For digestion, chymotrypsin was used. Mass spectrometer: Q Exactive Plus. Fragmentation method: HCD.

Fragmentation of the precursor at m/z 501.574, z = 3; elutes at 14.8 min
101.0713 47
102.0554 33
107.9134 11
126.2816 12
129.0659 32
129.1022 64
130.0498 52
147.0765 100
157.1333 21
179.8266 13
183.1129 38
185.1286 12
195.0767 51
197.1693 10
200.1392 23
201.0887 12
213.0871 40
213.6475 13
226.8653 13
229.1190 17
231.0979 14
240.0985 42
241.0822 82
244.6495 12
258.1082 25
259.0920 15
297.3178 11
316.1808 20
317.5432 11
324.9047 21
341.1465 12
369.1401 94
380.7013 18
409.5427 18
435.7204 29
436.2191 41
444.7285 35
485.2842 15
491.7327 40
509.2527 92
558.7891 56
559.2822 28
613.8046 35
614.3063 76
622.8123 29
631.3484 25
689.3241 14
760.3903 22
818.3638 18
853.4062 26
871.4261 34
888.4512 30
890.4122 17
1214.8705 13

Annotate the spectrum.
y1 +Q: 147.08
y5: 631.35
y5(2+): 316.18
y6 +E: 760.39
y6(2+): 380.70
y7 +Q: 888.45
y7(2+): 444.73
y8(2+) +E: 509.25
y9(2+) +V: 558.79
y10(2+) +Q: 622.81
b2 +EE: 259.09
y1-18: 129.07
y1-17: 130.05
y7-17: 871.43
y7-18(2+): 435.72
y7-17(2+): 436.22
y10-18(2+): 613.80
y10-17(2+): 614.31
b2-18: 241.08
b3-18: 369.14
a1: 102.06
a2: 231.10
int(EA): 201.09
int(VE): 229.12
int(EQ-18): 240.10
int(EQ): 258.11
int(AREK): 485.28
imm Q: 101.07

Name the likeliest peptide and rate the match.
EEQVEQEAREKQ
Assignment confidence: high
Lower-ranked matches: none

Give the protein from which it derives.
Myosin-11 (MYH11, P35749), residues 1827 to 1838.

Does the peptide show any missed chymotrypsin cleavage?
None.